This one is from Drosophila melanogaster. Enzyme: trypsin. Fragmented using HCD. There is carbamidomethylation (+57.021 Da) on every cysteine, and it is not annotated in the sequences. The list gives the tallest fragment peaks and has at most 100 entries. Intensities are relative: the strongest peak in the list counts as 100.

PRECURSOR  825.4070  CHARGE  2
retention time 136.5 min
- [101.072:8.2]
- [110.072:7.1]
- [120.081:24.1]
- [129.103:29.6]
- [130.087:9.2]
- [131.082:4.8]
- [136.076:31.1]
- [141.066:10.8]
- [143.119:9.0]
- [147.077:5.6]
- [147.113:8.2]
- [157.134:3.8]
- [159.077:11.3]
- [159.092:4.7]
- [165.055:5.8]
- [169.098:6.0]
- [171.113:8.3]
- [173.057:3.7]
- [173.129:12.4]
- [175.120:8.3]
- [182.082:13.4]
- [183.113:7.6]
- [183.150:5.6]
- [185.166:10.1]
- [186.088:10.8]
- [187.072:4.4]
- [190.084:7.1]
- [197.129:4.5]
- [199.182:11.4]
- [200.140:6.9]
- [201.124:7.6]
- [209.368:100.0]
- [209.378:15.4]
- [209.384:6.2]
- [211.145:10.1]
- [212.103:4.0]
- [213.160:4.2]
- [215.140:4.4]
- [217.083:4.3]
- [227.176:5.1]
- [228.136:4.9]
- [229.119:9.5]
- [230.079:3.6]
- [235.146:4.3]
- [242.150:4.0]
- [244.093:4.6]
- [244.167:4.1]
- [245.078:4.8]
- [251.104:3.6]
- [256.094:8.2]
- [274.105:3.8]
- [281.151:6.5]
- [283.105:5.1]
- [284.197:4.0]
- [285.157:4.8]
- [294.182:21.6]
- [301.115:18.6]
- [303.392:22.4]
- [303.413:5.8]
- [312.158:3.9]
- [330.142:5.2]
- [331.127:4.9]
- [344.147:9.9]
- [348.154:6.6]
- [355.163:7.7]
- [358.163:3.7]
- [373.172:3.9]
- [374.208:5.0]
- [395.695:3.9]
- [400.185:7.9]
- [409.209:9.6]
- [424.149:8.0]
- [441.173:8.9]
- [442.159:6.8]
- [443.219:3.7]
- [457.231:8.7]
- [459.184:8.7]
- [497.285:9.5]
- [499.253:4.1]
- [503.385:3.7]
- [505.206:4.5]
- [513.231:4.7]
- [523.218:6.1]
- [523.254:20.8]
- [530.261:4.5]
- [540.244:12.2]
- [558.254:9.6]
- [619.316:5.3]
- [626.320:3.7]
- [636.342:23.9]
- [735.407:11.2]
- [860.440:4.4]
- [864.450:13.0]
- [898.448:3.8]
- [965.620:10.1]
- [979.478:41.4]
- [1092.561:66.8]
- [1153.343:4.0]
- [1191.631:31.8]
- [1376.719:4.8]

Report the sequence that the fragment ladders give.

The precursor sits at m/z 825.4070 with charge 2+, so the neutral mass is 1648.799 Da.

y series, reading in from the C-terminus, initial value water plus a proton (19.018):
y1 147.113: +128.095 = K
y2 294.182: +147.069 = F
y3 409.209: +115.027 = D
y4 523.254: +114.045 = N
y5 636.342: +113.088 = L/I
y6 735.407: +99.065 = V
y7 864.450: +129.043 = E
y8 979.478: +115.028 = D
y9 1092.561: +113.083 = L/I
y10 1191.631: +99.070 = V
y12 1376.719: +185.088 = a gap that fits A + N, or G + Q (order open)
Whole peptide (MH+) minus the last y ion: 273.09 = a gap, not read here

b series | from N-terminus | start H+ (1.007):
b2 159.077: +158.070 = a gap that fits A + S, or G + T (order open)
b3 274.105: +115.028 = D
b4 331.127: +57.022 = G
b5 459.184: +128.057 = Q
b6 558.254: +99.070 = V

Combined: {158.070}DGQVLDEVLNDFK. These steps give only the mass of each gap. L is written for L/I.

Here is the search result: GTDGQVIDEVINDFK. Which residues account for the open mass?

GT accounts for the 158.070 gap (calc. 158.069).
Total: 1648.794 Da calculated, 1648.799 Da from the precursor.

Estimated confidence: confident
Peak annotations: 101.072 [Q immonium]; 120.081 [F immonium]; 129.103 [y1-H2O]; 130.087 [y1-NH3]; 131.082 [a2]; 141.066 [b2-H2O]; 147.113 [y1]; 159.077 [b2]; 256.094 [b3-H2O]; 274.105 [b3]; 285.157 [int. GQV]; 294.182 [y2]; 301.115 [int. DGQ]; 331.127 [b4]; 344.147 [int. DEV]; 358.163 [int. IDE]; 400.185 [int. DGQV]; 409.209 [y3]; 441.173 [b5-H2O]; 442.159 [b5-NH3]; 457.231 [int. VIDE]; 459.184 [b5]; 523.254 [y4]; 530.261 [a6]; 540.244 [b6-H2O]; 558.254 [b6]; 619.316 [y5-NH3]; 636.342 [y5]; 735.407 [y6]; 864.450 [y7]; 979.478 [y8]; 1092.561 [y9]; 1191.631 [y10]; 1376.719 [y12]